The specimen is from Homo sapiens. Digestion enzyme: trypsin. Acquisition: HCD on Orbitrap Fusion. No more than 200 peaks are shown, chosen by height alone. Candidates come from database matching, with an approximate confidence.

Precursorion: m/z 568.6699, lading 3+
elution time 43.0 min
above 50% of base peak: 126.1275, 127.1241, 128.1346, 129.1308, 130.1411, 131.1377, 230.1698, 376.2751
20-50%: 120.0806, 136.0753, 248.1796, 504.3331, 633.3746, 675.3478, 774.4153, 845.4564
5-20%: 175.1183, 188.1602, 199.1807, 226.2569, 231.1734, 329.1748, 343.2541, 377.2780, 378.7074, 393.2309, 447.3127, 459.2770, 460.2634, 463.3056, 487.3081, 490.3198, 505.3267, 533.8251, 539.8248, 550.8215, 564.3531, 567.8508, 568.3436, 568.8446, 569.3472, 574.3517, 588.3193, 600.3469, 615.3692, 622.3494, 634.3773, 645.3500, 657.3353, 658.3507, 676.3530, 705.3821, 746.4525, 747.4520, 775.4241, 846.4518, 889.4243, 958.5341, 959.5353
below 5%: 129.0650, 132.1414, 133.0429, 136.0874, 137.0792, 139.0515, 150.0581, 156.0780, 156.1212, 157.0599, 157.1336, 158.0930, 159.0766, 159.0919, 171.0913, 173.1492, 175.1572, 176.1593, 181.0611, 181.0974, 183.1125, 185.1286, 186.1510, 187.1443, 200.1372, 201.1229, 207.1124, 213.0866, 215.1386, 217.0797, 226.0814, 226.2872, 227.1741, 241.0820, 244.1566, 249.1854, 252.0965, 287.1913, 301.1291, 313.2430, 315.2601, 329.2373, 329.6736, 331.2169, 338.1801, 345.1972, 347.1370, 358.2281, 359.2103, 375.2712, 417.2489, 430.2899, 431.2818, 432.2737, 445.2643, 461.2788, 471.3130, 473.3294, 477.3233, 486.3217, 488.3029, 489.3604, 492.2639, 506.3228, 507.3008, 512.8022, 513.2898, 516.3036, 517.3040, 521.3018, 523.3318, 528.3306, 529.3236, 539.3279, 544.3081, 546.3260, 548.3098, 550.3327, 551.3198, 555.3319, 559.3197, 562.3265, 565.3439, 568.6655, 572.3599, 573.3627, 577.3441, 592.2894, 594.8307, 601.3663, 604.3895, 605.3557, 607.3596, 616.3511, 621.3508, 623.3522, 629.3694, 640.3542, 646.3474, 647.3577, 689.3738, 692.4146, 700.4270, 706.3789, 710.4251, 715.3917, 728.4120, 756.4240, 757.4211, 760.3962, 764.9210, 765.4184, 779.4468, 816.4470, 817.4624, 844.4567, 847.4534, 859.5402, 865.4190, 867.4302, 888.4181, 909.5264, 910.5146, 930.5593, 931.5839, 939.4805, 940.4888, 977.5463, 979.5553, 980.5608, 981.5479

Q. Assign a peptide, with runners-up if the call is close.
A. [TMT6plex]-TEQSVALLEQK[TMT6plex]
Assignment confidence: 99%
Other possibilities: none found

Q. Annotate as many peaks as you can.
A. y1 376.2751, y2 504.3331, y3 633.3746, y4 746.4525, y5 859.5402, b1 331.2169, b2 460.2634, b3 588.3193, b4 675.3478, b5 774.4153, b6 845.4564, b7 958.5341, y2-H2O 486.3217, y2-NH3 487.3081, y2-NH3++ 244.1566, y3-H2O 615.3692, y3-NH3 616.3511, y7-H2O++ 506.3228, y8-NH3++ 550.3327, b4-H2O 657.3353, a4 647.3577, a6 817.4624, p+++ 568.6655, whole tag 230.1698, reporter ion 126.1275, reporter ion 127.1241, reporter ion 128.1346, reporter ion 129.1308, reporter ion 130.1411, reporter ion 131.1377, reporter ion iso1 132.1414, whole tag iso1 231.1734, y1 iso1 377.2780, y3 iso1 634.3773, b4 iso1 676.3530, y4 iso1 747.4520, b5 iso1 775.4241, b7 iso1 959.5353

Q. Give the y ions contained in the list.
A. y1, y2, y3, y4 and y5.

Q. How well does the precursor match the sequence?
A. Calculation gives m/z 568.6696, hence an error of +0.5 ppm.

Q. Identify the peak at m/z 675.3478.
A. mz=675.3478; ion=b4; description=the first 4 residues (TEQS), charge 1+